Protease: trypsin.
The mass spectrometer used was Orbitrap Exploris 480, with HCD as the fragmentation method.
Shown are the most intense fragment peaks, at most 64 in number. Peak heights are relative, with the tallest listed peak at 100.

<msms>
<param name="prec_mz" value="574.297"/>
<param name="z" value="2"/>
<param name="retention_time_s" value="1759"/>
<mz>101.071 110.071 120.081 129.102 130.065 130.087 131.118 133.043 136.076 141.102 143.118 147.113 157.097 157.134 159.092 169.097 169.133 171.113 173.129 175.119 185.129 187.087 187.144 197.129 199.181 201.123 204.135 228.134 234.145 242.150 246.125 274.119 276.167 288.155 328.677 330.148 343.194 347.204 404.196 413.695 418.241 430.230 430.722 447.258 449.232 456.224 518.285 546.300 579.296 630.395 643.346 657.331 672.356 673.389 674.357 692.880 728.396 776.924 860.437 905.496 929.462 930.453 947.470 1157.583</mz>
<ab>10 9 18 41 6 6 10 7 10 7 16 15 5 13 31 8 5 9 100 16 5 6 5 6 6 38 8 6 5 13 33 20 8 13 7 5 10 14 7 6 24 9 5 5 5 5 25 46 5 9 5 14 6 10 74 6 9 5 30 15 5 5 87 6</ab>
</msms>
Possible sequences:
1) SLSWQQAATR - 0.99
PTMs: none | Calculated monoisotopic mass: 1146.5782 Da | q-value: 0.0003 | Precursor neutral mass: 1146.579 Da | Order not fixed by the main ion series: S1-L2
Fragment annotation: 101.071 imm. Q, 159.092 imm. W, 173.129 a2+, 175.119 y1+, 201.123 b2+, 246.125 int. SW-CO, 274.119 int. SW, 276.167 y2+, 288.155 b3+, 328.677 y6-H2O++, 347.204 y3+, 418.241 y4+, 430.722 y7++, 456.224 b4-H2O+, 546.300 y5+, 657.331 y6-NH3+, 674.357 y6+, 860.437 y7+, 929.462 y8-H2O+, 947.470 y8+